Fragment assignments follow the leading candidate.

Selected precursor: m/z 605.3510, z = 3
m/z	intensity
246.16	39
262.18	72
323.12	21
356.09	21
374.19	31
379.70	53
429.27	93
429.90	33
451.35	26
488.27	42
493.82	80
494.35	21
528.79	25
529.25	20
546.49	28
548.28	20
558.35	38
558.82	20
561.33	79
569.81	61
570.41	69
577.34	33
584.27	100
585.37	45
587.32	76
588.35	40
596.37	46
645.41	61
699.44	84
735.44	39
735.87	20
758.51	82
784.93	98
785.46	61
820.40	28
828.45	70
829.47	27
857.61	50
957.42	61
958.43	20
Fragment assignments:
* 246.16 = y2 +AR
* 584.27 = y6
* 699.44 = y7 +D
* 828.45 = y8 +E
* 957.42 = y9 +E
* 528.79 = y10++ +V
* 546.49 = b2 +[+304.2071]-QI
* 645.41 = b3 +V
* 323.12 = b3++
* 758.51 = b4 +L
* 857.61 = b5 +V
* 558.35 = b7++ +EE
* 735.44 = b11++
* 784.93 = b12++ +V
* 820.40 = b13++ +A
* 829.47 = y8 M+1
* 958.43 = y9 M+1
Assignment: [+304.2071]-QIVLVEEDPAAVAR, 99%
Mods: a TMTpro tag on the N-terminus
Molecular formula: C74[13C]7H137N19[15N]2O25
Calculated mass: 1813.0270 Da
Bond coverage: 10 of 13
Order not shown by the fragments: Q1-I2, P9-A11

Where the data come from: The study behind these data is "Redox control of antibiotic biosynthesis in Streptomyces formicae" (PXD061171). The sample was prepared from Streptomyces formicae. Experimental condition: material: whole-cell biomass; medium: SFM agar; time: 5 days growth. Proteins were proteolysed with trypsin. The measurements used Orbitrap Eclipse as the mass spectrometer and CID for fragmentation. Low-resolution MS/MS; allow 0.5 m/z on fragment masses.